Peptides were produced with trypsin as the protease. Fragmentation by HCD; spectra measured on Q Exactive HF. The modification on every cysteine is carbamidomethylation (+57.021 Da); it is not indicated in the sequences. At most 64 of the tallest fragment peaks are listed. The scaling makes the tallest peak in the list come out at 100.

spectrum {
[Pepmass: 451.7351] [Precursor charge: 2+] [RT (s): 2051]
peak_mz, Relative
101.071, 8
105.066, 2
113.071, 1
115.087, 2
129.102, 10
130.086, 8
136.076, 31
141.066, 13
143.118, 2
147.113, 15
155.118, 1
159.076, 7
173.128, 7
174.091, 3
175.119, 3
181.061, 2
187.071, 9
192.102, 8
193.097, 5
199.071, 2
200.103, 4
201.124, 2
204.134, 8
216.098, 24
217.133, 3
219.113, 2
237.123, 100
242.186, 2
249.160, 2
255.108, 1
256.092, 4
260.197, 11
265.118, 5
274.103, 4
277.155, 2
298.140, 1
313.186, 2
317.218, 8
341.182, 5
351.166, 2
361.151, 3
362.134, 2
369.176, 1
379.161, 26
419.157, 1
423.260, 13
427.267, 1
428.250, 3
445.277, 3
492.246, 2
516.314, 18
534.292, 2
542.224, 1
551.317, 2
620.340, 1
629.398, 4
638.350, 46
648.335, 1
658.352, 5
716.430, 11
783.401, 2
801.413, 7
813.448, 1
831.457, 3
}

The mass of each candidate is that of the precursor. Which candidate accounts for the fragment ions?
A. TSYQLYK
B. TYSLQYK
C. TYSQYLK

Answer: C

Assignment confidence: near certain
Labelled peaks:
101.071 → imm. Q
129.102 → y1-H2O
130.086 → y1-NH3
136.076 → imm. Y
147.113 → y1
216.098 → int. SQ
237.123 → a2
242.186 → y2-H2O
249.160 → int. YL-CO
260.197 → y2
265.118 → b2
277.155 → int. YL
361.151 → int. YSQ-H2O
379.161 → int. YSQ
423.260 → y3
492.246 → int. SQYL
534.292 → y4-NH3
542.224 → int. YSQY
551.317 → y4
620.340 → y5-H2O
638.350 → y5
783.401 → y6-H2O
801.413 → y6